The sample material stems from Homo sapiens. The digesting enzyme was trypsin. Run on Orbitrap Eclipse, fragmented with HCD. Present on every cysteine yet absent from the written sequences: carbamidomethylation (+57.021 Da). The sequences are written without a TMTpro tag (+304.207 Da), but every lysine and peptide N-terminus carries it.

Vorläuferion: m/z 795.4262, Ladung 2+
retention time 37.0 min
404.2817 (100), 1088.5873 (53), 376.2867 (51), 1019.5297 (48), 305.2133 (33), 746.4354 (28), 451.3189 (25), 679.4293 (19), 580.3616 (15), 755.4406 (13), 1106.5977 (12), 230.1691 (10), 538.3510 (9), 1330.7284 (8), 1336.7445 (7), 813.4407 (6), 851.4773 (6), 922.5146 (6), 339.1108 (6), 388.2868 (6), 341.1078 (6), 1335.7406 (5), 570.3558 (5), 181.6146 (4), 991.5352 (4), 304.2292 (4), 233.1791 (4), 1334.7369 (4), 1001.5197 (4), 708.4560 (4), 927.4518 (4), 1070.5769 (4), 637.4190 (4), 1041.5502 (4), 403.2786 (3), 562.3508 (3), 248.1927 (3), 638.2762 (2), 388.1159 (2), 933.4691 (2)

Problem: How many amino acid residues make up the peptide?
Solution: It contains 9 residues.

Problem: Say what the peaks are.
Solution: {"305.2133": "tag ion", "376.2867": "a1", "404.2817": "b1", "451.3189": "y1", "562.3508": "y2-H2O", "570.3558": "b3-H3PO4", "580.3616": "y2", "679.4293": "y3", "746.4354": "prec-H3PO4²⁺", "813.4407": "b6-H3PO4", "851.4773": "y5", "922.5146": "y6", "991.5352": "y7-H3PO4", "1041.5502": "b8-H3PO4", "1088.5873": "y8-H3PO4"}

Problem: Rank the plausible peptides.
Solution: VPS(ph)AGDVEK
Confidence: almost certain

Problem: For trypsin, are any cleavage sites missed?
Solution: None.

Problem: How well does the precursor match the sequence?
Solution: A theoretical m/z of 795.4252 puts the error at +1.2 ppm.

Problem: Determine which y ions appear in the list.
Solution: y1, y2, y3, y5 and y6.

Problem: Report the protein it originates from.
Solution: Mitochondrial import receptor subunit TOM34 (TOMM34, Q15785), residues 184 to 192.